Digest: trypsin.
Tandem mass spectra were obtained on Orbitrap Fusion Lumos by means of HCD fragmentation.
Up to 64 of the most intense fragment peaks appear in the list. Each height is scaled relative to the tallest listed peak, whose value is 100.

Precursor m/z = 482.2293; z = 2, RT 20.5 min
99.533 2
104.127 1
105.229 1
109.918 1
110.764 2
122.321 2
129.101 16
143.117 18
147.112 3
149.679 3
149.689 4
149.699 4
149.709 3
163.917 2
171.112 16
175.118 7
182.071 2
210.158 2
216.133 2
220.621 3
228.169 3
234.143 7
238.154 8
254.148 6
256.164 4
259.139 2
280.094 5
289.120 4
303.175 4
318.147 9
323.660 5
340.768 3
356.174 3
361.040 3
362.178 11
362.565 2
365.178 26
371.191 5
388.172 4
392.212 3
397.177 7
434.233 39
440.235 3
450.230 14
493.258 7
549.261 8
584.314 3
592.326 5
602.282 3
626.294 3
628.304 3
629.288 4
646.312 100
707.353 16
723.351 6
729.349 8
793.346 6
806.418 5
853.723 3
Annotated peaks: y1 +R = 175.118 | y4 +GTT = 434.233 | y5 +D = 549.261 | y6 +P = 646.312 | y6 2+ = 323.660 | y7 +M(ox) = 793.346 | y7 2+ = 397.177 | b2 +GL = 171.112 | b3 +M(ox) = 318.147 | y2-NH3 = 259.139 | y6-H2O = 628.304 | y6-NH3 = 629.288 | y7-CH4SO = 729.349 | y7-CH4SO 2+ = 365.178 | y7-H2O 2+ = 388.172 | b3-CH4SO = 254.148 | a2 = 143.117 | p-CH4SO 2+ = 450.230
Top candidate: GLM(ox)PDGTTR [99%]
Modified residues: oxidation on M3
Calculated mass: 962.4491 Da
Mass error: -5.3 ppm
Matched intensity: 62%
Backbone bonds with an ion: 5 of 8
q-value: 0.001
Neutral mass: 962.444 Da